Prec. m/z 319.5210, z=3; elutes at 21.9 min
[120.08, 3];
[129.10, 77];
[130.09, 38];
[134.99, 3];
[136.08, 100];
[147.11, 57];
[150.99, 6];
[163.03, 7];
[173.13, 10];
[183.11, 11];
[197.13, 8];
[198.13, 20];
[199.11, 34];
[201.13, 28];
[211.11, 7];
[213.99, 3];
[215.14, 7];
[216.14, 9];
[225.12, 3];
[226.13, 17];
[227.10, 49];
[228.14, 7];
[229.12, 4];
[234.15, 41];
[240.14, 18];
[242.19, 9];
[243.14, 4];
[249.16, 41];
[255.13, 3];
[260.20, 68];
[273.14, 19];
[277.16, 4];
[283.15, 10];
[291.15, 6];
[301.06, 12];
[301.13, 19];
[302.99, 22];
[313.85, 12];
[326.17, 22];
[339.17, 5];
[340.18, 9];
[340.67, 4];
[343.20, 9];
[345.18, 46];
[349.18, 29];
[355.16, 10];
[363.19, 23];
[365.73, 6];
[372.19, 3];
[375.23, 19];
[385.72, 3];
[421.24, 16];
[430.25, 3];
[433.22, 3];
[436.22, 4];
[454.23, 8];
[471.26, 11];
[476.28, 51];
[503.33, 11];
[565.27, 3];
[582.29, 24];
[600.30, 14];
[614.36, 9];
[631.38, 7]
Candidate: PEVQKDIK [high, 99%]
Modified residues: none | Elemental formula: C42H73N11O14 | Theoretical neutral mass: 955.5338 Da | Precursor mass error: +7.6 ppm | Intensity explained: 45% | Cleavages seen: 7 of 7 | Neutral mass: 955.541 Da
Assignments:
  147.11 y1
  260.20 y2
  375.23 y3
  503.33 y4
  631.38 y5
  365.73 y6^2+
  430.25 y7^2+
  227.10 b2
  326.17 b3
  454.23 b4
  349.18 b6^2+
  129.10 y1-H2O
  130.09 y1-NH3
  242.19 y2-H2O
  614.36 y5-NH3
  421.24 y7-H2O^2+
  436.22 b4-H2O
  283.15 b5-NH3^2+
  340.18 b6-H2O^2+
  199.11 a2
  313.85 prec-NH3^3+
  372.19 int. QKD
  471.26 int. VQKD

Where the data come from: Taxonomy: Homo sapiens. Precursors were fragmented using HCD.